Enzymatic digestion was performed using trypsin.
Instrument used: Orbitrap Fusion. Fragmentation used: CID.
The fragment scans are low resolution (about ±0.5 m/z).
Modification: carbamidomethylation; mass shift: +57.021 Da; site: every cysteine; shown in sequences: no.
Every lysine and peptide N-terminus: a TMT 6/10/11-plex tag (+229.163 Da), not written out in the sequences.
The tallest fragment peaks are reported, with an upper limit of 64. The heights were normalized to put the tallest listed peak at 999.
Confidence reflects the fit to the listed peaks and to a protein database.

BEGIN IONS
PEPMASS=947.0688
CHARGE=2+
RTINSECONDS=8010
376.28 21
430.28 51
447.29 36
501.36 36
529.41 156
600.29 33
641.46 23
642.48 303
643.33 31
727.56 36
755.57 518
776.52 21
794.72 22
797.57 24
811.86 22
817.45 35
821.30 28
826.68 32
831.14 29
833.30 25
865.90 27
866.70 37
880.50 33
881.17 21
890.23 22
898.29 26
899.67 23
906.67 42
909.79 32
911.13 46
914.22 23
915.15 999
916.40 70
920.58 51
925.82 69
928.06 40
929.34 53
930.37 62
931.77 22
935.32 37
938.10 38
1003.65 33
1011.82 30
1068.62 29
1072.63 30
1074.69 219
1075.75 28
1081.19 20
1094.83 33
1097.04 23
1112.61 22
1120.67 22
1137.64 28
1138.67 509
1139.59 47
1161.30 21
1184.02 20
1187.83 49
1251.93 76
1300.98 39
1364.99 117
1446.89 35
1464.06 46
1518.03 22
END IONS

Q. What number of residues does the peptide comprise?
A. Residues: 14.

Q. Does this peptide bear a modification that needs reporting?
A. Yes. Modification(s): oxidation on M10.

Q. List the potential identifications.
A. SLVIIPGYGM[+15.9949]AVAK (99%)

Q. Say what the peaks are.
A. y1+ = 376.28; y2+ = 447.29; a3+ = 501.36; b3+ = 529.41; b4+ = 642.48; b4+ M+1 = 643.33; a5+ = 727.56; b5+ = 755.57; b7+ = 909.79; b8+ = 1072.63; y9+ = 1138.67; y9+ M+1 = 1139.59; y11+ = 1364.99; b13+ = 1518.03

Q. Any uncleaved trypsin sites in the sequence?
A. Missed sites: 0.

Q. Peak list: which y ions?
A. y1, y2, y9 and y11.

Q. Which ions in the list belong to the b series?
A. b3, b4, b5, b7, b8 and b13.